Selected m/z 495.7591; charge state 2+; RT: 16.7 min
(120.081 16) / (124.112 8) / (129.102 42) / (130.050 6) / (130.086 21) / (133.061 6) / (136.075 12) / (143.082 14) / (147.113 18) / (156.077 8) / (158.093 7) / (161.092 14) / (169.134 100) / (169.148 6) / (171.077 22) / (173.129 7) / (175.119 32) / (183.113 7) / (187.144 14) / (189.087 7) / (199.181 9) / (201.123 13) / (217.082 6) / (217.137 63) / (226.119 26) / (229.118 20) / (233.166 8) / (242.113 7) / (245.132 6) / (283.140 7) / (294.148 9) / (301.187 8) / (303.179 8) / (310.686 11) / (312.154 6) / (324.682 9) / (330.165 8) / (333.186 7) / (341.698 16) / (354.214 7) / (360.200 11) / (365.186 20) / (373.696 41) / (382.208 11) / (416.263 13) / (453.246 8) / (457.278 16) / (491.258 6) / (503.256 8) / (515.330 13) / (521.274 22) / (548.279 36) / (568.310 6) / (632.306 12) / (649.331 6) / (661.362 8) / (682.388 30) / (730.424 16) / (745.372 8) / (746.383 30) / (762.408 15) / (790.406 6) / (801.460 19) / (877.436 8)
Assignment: IDTLGSASAR
Confidence: high
Modifications: none | Chemical formula: C40H71N13O16 | Precursor error: -10.6 ppm | Explained intensity: 18% | Cleavages seen: 8 of 9 | Observed mass: 989.504 Da | Specificity: one end was not made by the enzyme | Order taken from the database: S6-A7
Ions assigned: y1-NH3 158.09, y1 175.12, a2 201.12, b2 229.12, b3-H2O 312.15, b3 330.17, y3 333.19, y5 491.26, y6 548.28, y7 661.36, b8 745.37, y8 762.41, y9 877.44

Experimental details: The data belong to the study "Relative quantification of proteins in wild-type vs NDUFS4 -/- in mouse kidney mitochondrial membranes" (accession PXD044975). Origin (species): Mus musculus. Conditions of this sample: material: kidney mitochondrial membranes; genotype: wild type; health: healthy; time: age 4-5 weeks. Peptides were generated by digestion with trypsin. Peptides were fragmented with HCD and the spectra were recorded on Q Exactive HF.